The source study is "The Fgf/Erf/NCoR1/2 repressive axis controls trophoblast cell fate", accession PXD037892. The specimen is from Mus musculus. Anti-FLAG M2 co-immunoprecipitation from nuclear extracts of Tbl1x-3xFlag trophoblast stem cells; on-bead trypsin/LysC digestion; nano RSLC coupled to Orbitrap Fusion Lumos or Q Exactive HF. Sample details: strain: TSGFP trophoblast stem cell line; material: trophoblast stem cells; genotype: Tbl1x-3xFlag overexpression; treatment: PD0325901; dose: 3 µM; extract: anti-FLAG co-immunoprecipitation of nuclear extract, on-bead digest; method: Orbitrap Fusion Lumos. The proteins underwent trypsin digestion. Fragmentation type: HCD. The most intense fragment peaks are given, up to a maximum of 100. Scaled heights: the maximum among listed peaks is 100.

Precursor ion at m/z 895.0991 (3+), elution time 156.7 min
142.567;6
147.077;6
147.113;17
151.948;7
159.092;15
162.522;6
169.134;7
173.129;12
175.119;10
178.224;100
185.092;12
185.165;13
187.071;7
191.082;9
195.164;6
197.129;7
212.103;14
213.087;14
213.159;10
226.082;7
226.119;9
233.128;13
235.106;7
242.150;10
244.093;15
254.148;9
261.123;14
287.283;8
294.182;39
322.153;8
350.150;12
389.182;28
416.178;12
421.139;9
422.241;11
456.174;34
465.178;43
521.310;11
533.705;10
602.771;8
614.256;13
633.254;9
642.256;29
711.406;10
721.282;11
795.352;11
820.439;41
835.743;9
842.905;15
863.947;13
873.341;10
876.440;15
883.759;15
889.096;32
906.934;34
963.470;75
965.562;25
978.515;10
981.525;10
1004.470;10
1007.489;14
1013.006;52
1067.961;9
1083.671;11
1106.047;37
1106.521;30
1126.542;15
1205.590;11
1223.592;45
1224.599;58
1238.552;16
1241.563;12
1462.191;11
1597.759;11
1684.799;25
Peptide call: QTQDWVLQSFEETRDPAMVQFK (99%)
Theoretical neutral mass: 2682.2748 Da; Precursor error: +0.2 ppm; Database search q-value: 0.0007; Source protein: Cingulin (Cgn, P59242); Position in protein: 260-281; Species: Mus musculus; Stretches of unproven order: Q1-D4, F10-D15, P16-M18
Peak identities:
- y1, 147.113
- immonium W, 159.092
- b2-H2O, 212.103
- b2-NH3, 213.087
- y2, 294.182
- y3, 422.241
- b4-NH3, 456.174
- y4, 521.310
- b5-NH3, 642.256
- y7, 820.439
- y14++, 842.905
- p-H2O+++, 889.096
- y15++, 906.934
- y16++, 963.470
- y17++, 1013.006
- y18++, 1106.047
- y13, 1597.759
- y14, 1684.799